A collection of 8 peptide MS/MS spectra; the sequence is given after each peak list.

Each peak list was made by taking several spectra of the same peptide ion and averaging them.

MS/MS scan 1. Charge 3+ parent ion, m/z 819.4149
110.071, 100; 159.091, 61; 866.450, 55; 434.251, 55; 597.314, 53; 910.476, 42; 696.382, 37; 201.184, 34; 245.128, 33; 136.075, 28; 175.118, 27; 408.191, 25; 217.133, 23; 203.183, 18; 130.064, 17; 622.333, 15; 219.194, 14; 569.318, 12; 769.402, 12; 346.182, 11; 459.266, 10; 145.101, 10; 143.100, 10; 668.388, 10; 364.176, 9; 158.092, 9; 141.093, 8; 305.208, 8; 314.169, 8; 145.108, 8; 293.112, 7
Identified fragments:
110.071: immonium H
136.075: immonium Y
158.092: y1-NH3
159.091: immonium W
175.118: y1
217.133: internal PF-CO
245.128: internal PF
305.208: cleaved tag
314.169: internal VVD
346.182: y3
408.191: internal PFY
434.251: b1
459.266: y4
569.318: a2
597.314: b2
622.333: y5
668.388: a3
696.382: b3
769.402: y6
866.450: y7
910.476: b5
Suggested sequence: (itraq8)-EYVVDVWSGNHPFYLGNR (confidence 99%)

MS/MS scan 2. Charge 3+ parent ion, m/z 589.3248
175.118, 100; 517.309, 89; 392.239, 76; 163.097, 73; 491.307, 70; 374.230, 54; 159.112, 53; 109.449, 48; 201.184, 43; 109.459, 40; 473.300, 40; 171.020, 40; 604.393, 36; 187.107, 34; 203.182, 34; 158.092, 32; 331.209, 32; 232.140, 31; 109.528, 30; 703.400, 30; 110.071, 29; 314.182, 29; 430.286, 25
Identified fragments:
158.092: y1-NH3
159.112: internal SV-CO
175.118: y1
187.107: internal SV
232.140: y2
314.182: y3-NH3
331.209: y3
392.239: b1
430.286: y4
473.300: b2-H2O
491.307: b2
517.309: y5
604.393: b3
703.400: y7
Suggested sequence: (itraq8)-SVLN(deam)GATDSVSVVGR (confidence 99%)

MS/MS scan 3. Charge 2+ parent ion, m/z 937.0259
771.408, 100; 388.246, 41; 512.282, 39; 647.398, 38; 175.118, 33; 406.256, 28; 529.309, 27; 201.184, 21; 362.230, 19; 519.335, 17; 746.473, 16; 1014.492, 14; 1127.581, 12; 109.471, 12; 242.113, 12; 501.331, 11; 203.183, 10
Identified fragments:
175.118: y1
242.113: internal PGS
406.256: b1
501.331: b2-H2O
512.282: y5-NH3
519.335: b2
529.309: y5
647.398: b3
746.473: b4
771.408: y8
1014.492: y11
1127.581: y12
Suggested sequence: (itraq8)-TIQVLAGDGNAPGSIR (confidence 99%)

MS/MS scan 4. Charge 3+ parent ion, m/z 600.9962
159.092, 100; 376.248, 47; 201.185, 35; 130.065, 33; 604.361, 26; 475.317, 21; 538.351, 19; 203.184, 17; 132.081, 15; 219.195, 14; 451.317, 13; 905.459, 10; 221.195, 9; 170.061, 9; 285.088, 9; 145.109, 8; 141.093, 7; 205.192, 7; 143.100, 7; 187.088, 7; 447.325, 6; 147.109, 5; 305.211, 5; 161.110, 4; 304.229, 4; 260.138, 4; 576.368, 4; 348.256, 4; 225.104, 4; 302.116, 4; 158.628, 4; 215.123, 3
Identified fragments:
159.092: immonium W
302.116: internal WD
305.211: cleaved tag
348.256: a1
376.248: b1
447.325: a2
451.317: y1
475.317: b2
538.351: y2
576.368: a3
604.361: b3
905.459: b5
Suggested sequence: (itraq8)-AVEWDATWSK(itraq8) (confidence 99%)

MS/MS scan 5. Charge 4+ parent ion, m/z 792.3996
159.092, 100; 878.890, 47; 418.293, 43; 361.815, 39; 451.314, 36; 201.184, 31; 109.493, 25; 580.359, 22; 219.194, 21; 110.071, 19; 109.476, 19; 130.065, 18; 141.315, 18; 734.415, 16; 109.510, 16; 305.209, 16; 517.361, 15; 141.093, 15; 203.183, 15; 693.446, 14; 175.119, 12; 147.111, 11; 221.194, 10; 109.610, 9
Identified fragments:
110.071: immonium H
159.092: immonium W
305.209: cleaved tag
418.293: b1
451.314: y1
517.361: b2
580.359: y2
693.446: y3
734.415: b4
878.890: b14++
Suggested sequence: (itraq8)-IVGC(cam)PGGEGEDEHDVVWFWLEK(itraq8) (confidence 90%)

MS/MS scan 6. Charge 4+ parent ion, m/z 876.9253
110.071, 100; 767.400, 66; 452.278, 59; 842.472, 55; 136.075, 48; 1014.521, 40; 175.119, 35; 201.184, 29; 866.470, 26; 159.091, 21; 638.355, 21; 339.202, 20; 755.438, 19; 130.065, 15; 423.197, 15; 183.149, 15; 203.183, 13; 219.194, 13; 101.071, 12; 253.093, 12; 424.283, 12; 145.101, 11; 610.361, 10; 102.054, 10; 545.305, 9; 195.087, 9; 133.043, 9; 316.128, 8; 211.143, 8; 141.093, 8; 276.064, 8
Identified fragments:
101.071: immonium Q
102.054: immonium E
110.071: immonium H
133.043: immonium C(cam)
136.075: immonium Y
159.091: immonium W
175.119: y1
183.149: internal PL-CO
195.087: internal HG
211.143: internal PL
253.093: internal DH
276.064: internal C(cam)D
316.128: internal WE
339.202: internal PLQ
423.197: internal HGID
424.283: a1
452.278: b1
545.305: y4
610.361: a2
638.355: b2
755.438: y6
767.400: b3
842.472: y7
866.470: b4
1014.521: y9
Suggested sequence: (itraq8)-FWEVIC(cam)DEHGIDHTGQYVGDSPLQLER (confidence 90%)

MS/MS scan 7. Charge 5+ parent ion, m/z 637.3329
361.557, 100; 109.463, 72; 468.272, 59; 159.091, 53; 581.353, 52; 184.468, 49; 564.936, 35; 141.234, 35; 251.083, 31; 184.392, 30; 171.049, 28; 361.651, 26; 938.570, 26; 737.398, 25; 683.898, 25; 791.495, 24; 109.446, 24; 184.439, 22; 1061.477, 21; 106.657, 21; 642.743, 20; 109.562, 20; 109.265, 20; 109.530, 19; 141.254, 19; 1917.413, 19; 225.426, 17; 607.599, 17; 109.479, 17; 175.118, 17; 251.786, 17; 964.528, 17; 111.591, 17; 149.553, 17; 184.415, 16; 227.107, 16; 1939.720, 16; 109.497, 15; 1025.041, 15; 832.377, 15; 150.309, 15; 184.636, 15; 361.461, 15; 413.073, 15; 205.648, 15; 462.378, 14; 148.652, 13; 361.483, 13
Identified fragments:
159.091: immonium W
175.118: y1
468.272: b1
581.353: b2
737.398: y7
791.495: b4
938.570: b5
Suggested sequence: (itraq8)-YLPLFWQLVPPSEEDTPEASAAYVR (confidence 90%)

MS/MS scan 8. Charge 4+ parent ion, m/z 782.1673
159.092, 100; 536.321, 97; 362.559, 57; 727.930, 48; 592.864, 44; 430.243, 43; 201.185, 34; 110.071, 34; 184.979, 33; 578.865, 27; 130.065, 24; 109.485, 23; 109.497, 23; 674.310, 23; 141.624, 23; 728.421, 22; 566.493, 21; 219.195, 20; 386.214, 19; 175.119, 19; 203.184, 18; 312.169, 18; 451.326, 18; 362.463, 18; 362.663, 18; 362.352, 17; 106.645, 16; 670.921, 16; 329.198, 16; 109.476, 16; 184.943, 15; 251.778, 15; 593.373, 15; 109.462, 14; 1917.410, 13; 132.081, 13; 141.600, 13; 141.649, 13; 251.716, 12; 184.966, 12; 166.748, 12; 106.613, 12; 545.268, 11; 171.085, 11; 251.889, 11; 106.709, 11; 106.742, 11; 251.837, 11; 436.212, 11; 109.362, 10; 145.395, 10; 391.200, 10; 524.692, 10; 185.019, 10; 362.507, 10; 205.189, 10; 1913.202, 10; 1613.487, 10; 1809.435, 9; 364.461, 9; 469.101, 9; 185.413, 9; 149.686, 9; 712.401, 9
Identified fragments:
159.092: immonium W
175.119: y1
312.169: y3-NH3
329.198: y3
391.200: internal YNI
430.243: y4
536.321: b4++
545.268: y5
592.864: b5++
593.373: b5++ 13C
670.921: b7++
674.310: y6
727.930: b8++
728.421: b8++ 13C
Suggested sequence: (itraq8)-K(itraq8)GYNIVGNIGDQWADLVEDTPGR (confidence 90%)

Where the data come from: Sample from Arabidopsis thaliana. The fragments were produced by HCD.